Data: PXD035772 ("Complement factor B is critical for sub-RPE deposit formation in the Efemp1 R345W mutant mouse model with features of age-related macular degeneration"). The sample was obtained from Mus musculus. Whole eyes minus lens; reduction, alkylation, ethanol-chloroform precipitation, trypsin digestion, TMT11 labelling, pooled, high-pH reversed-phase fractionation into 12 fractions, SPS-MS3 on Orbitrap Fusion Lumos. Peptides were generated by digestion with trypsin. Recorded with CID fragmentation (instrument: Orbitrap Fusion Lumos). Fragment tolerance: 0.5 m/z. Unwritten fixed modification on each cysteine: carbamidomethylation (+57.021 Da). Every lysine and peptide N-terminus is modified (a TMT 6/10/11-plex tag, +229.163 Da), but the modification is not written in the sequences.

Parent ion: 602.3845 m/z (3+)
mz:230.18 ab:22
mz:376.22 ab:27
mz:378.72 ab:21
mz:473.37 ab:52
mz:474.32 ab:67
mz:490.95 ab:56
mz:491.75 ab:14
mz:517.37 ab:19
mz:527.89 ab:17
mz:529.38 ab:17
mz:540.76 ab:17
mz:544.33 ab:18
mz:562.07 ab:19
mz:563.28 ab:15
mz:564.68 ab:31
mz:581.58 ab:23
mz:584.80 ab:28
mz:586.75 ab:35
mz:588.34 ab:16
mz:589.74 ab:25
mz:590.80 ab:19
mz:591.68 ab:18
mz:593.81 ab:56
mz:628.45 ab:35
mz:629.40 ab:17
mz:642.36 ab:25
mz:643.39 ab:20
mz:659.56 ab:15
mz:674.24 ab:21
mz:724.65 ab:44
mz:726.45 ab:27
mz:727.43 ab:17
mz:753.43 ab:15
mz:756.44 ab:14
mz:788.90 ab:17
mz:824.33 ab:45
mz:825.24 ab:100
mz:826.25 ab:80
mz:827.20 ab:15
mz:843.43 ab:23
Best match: EVAVPVRVPGVPK - confident, 99%
Modifications: only the fixed ones; Chemical formula: C78[13C]8H147N19[15N]2O20; Bond coverage: 7 of 12; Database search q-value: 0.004; Species: Mus musculus; Measured neutral mass: 1804.132 Da; Residues whose order the peaks leave open: E1-A3, P5-V6, P9-V11
Matched peaks: 376.22 [y1], 473.37 [y2], 490.95 [b7++], 529.38 [b3], 540.76 [y8++ or b8++], 589.74 [y9++], 628.45 [b4], 726.45 [y5], 824.33 [b6]